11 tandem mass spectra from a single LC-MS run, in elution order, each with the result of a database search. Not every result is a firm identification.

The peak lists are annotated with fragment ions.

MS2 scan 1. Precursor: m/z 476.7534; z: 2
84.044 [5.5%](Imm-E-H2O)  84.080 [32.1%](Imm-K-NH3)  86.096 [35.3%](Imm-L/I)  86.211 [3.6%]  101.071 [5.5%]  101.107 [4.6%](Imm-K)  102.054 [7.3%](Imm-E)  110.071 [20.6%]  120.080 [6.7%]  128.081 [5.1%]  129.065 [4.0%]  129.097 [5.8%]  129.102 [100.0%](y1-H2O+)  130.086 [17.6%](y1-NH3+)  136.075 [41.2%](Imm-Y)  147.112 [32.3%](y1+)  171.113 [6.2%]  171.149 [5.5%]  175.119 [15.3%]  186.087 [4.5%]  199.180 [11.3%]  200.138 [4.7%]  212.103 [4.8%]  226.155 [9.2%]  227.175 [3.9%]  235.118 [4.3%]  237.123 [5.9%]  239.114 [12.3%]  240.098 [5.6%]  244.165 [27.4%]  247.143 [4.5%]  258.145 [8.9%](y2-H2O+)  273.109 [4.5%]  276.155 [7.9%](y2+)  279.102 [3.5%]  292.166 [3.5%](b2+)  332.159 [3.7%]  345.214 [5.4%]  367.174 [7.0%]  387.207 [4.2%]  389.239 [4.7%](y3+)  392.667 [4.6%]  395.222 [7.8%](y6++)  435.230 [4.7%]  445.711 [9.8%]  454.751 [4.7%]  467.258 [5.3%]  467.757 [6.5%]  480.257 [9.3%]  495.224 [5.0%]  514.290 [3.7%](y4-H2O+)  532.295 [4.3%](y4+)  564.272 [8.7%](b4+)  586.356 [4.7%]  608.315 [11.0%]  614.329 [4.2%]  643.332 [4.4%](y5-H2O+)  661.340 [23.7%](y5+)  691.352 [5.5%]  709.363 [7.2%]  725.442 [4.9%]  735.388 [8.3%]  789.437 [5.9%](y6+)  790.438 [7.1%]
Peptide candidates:
* YKEE[Methyl]LEK (probable, 85%)
* anything else (unlikely, 15%)
Theoretical neutral mass: 951.4913 Da; Intensity explained: 54%; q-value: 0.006

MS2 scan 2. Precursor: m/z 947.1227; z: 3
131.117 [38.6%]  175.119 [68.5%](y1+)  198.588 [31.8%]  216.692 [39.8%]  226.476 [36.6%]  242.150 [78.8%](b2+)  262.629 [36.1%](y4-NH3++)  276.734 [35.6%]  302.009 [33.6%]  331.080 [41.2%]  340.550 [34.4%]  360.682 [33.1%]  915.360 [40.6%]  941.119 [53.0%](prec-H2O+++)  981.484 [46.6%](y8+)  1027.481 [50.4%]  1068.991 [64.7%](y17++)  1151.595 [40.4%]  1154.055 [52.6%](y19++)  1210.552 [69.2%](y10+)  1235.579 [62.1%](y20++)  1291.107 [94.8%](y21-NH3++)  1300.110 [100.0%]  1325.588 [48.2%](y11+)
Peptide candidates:
* LQQYGLNPNRW[Oxidation]KDNDTTTHQTHR (unlikely, 35%)
* anything else (likely, 65%)

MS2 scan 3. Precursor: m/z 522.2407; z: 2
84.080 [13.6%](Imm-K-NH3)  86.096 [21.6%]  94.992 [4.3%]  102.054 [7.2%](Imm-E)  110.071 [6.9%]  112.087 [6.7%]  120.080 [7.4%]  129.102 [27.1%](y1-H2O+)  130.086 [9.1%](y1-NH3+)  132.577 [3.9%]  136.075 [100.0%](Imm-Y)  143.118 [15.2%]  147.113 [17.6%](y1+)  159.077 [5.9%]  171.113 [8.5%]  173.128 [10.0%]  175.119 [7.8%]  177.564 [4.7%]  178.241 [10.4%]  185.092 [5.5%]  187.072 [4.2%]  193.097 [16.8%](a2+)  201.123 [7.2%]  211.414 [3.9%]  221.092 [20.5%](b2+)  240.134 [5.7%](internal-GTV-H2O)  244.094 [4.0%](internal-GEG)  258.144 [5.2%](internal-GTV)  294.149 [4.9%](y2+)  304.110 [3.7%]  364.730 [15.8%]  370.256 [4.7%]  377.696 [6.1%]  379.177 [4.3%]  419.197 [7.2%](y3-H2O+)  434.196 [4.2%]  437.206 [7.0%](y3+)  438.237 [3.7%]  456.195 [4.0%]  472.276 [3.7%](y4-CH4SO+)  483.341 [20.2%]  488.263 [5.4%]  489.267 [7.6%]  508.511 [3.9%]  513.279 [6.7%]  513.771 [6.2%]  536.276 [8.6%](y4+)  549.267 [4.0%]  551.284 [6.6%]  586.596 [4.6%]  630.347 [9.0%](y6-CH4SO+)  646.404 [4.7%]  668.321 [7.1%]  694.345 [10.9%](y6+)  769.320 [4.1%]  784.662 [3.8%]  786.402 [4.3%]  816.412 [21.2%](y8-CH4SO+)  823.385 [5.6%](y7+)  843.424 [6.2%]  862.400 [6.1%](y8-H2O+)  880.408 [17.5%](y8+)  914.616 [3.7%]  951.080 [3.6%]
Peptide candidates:
* YGEGTVE[Methyl]M[Oxidation]K (probable, 90%)
Theoretical neutral mass: 1042.4641 Da; Intensity explained: 54%; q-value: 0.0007

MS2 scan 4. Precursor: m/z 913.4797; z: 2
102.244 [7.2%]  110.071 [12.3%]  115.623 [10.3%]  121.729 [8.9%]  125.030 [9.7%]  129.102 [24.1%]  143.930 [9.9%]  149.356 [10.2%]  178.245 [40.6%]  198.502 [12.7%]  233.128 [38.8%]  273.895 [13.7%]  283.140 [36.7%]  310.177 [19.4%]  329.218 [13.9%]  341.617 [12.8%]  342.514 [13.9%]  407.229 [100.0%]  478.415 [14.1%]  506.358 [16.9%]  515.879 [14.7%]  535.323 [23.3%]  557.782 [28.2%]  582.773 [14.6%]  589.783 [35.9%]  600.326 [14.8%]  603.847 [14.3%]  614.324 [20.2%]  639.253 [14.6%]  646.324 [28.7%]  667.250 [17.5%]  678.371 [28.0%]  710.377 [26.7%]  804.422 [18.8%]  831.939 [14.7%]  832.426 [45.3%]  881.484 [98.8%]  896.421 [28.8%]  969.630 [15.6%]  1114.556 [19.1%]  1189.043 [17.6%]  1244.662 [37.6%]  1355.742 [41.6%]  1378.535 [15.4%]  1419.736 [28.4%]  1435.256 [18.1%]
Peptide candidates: unassigned

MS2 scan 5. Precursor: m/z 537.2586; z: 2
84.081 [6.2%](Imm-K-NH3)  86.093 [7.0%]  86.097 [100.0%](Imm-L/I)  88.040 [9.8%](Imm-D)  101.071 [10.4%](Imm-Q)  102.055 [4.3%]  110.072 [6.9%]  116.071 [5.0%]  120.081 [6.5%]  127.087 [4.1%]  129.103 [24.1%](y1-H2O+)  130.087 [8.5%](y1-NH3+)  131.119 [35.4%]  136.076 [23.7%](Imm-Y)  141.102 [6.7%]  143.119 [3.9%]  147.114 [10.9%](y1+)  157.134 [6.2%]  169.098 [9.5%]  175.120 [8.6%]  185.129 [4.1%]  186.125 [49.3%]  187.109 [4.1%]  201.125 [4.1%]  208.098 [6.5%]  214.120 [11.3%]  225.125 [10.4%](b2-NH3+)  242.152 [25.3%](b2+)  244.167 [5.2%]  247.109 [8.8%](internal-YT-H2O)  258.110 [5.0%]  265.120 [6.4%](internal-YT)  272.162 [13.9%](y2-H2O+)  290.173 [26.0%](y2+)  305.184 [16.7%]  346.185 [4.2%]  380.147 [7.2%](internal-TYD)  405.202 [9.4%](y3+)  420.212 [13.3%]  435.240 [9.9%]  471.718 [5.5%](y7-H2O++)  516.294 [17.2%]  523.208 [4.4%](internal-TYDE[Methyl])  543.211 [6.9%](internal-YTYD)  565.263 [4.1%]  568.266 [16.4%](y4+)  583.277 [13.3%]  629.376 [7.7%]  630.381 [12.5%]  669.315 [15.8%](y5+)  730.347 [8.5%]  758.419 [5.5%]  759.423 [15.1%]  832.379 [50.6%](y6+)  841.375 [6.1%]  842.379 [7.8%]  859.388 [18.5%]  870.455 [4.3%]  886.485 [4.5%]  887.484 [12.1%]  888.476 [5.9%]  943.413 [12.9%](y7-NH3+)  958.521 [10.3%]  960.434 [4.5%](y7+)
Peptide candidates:
* LQYTYDE[Methyl]K (probable, 90%)
Theoretical neutral mass: 1072.5077 Da; Intensity explained: 52%; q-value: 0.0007

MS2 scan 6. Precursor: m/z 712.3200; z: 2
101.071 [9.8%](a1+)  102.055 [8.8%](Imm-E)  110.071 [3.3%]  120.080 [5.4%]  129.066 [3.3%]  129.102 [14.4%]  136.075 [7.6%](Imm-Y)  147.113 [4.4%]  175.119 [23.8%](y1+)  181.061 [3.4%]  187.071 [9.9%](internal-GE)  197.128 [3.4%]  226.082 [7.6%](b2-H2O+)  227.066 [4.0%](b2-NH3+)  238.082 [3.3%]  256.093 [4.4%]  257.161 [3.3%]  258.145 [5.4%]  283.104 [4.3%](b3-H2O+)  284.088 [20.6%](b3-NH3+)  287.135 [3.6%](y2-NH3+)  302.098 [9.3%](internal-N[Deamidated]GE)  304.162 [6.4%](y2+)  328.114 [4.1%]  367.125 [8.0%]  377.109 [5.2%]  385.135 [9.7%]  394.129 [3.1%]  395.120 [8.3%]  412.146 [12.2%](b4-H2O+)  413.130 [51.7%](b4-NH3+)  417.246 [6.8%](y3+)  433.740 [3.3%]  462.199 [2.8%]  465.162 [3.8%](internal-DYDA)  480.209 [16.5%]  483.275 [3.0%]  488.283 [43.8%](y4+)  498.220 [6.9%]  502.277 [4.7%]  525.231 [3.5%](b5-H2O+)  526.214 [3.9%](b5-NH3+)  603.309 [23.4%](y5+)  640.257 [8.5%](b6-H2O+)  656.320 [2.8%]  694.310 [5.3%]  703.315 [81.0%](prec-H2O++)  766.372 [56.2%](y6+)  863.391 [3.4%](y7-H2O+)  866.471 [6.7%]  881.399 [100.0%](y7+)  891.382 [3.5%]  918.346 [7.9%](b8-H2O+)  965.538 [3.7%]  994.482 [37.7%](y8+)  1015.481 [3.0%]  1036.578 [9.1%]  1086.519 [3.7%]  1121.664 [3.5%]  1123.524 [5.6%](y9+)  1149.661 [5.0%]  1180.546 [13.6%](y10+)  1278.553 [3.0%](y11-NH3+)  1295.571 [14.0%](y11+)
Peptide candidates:
* QN[Deamidated]GEIDYDALER (confident, 99%)
Theoretical neutral mass: 1422.6263 Da; Intensity explained: 77%; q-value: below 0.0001

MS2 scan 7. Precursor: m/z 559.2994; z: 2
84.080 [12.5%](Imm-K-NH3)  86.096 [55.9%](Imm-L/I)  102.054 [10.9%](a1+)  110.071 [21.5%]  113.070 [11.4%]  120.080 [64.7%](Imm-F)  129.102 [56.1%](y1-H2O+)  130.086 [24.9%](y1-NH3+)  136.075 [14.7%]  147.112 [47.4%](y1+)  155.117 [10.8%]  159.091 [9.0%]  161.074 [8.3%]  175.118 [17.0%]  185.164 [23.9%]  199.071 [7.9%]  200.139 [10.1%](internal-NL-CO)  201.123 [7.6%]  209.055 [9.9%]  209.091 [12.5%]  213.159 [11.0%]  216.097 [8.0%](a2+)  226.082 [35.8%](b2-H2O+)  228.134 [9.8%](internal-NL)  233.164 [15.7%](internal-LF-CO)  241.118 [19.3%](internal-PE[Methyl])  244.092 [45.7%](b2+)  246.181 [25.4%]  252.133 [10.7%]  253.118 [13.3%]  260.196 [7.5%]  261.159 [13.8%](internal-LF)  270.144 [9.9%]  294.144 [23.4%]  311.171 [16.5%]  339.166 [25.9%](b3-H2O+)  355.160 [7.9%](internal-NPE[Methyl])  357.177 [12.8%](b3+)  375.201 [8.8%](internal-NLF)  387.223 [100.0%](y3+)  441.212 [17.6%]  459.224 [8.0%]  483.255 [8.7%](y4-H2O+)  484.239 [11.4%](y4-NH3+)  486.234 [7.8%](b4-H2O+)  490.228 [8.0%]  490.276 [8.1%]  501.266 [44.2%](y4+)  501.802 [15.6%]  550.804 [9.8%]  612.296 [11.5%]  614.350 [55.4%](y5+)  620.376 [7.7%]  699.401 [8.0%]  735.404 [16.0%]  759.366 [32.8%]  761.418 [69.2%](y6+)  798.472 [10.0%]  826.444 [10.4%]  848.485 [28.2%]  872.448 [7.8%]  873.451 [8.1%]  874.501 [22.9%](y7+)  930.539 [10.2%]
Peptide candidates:
* ENLFINPE[Methyl]K (probable, 90%)
Theoretical neutral mass: 1116.5815 Da; Intensity explained: 62%; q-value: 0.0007

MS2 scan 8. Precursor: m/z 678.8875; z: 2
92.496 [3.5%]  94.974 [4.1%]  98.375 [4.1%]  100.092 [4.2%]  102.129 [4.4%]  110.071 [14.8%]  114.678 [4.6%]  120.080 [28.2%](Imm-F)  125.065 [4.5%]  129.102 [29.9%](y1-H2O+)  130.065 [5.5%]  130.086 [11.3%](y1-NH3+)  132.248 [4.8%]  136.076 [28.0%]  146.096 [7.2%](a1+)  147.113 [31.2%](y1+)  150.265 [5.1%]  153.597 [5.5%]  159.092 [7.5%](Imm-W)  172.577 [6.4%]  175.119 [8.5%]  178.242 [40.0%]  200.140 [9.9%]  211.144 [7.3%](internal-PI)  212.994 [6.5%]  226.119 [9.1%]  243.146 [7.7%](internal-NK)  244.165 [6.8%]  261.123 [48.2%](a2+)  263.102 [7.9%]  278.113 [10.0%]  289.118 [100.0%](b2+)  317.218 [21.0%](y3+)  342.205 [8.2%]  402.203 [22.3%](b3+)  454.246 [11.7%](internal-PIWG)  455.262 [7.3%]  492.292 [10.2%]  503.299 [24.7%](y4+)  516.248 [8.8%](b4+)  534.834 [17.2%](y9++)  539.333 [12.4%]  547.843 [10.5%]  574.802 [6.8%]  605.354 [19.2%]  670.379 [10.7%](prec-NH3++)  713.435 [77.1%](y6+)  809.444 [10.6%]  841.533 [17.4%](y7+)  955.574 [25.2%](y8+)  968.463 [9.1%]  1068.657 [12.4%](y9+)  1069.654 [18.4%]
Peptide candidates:
* [Delta:H(2)C(2)]-FDLNKPIWGIK (likely, 75%)
* anything else (unlikely, 25%)

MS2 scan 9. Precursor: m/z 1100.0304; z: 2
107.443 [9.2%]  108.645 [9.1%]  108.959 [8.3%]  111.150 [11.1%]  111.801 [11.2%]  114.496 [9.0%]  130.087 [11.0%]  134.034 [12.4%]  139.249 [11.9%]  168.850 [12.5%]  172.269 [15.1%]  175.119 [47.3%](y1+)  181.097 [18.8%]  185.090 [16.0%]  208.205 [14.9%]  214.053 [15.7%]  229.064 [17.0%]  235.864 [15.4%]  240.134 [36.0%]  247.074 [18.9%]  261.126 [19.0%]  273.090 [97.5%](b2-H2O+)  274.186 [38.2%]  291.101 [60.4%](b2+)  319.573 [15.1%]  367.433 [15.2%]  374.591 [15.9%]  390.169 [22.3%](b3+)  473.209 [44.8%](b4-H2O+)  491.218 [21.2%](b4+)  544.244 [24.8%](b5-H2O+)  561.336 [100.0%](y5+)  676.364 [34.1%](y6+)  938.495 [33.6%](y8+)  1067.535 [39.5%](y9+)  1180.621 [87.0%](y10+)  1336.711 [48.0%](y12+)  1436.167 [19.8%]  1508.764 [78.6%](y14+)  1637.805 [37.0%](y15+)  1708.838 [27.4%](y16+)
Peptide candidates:
* [Acetyl]-TM[Oxidation]VTAEGDGVIEYVDATTIR (probable, 90%)
Theoretical neutral mass: 2198.0413 Da; Intensity explained: 67%; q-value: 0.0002

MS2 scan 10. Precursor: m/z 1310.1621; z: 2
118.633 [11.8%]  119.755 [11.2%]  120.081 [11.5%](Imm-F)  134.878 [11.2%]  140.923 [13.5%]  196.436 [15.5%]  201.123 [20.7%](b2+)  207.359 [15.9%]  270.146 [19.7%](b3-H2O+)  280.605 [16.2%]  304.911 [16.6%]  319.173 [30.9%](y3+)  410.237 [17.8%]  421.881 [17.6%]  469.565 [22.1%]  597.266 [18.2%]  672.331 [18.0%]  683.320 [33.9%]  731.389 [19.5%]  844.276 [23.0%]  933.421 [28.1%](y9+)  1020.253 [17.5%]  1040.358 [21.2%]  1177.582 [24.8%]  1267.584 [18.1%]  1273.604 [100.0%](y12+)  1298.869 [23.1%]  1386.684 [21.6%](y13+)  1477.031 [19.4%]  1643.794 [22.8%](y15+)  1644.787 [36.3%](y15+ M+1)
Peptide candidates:
* TVSLIDSFLEQIPKDAEEAAE[Methyl]SGR (unlikely, 15%)
* TVSLIDSFLEQIPKDAE[Methyl]EAAESGR (unlikely, 10%)
* TVSLIDSFLEQIPKDAEE[Methyl]AAESGR (unlikely, 10%)
* anything else (likely, 65%)

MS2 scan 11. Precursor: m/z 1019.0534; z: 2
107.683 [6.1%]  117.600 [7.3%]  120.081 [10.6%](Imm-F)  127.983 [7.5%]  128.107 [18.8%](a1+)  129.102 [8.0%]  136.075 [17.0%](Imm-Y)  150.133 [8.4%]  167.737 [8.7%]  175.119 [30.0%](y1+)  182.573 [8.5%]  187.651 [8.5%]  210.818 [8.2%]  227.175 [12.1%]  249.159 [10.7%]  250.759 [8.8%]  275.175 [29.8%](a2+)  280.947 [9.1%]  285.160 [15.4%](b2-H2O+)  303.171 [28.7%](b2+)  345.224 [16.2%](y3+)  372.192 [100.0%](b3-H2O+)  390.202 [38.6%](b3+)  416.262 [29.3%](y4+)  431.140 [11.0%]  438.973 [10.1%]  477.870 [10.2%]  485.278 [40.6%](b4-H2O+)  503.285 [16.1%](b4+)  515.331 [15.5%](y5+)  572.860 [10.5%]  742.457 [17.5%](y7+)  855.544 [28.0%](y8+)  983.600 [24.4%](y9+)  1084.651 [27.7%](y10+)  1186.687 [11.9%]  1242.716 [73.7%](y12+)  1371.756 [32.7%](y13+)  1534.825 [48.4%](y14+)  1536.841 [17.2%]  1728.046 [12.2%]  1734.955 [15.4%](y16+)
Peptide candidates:
* [Acetyl]-IFSIYEGTTQLQVVAAVR (probable, 85%)
* anything else (unlikely, 15%)
Theoretical neutral mass: 2036.0942 Da; Intensity explained: 78%; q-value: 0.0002

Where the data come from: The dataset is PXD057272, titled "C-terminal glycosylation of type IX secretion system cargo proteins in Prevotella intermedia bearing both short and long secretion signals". organism=Prevotella intermedia ATCC 25611 = DSM 20706. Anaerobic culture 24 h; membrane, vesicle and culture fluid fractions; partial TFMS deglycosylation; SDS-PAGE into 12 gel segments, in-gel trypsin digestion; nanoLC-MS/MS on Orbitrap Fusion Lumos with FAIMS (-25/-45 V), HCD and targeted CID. The sample: strain: ATCC 25611; medium: brain-heart infusion and tryptic soy broth with hemin, vitamin K and cysteine; time: 24 h growth. Proteolysis: trypsin. What were the spectra measured on? Orbitrap Fusion Lumos.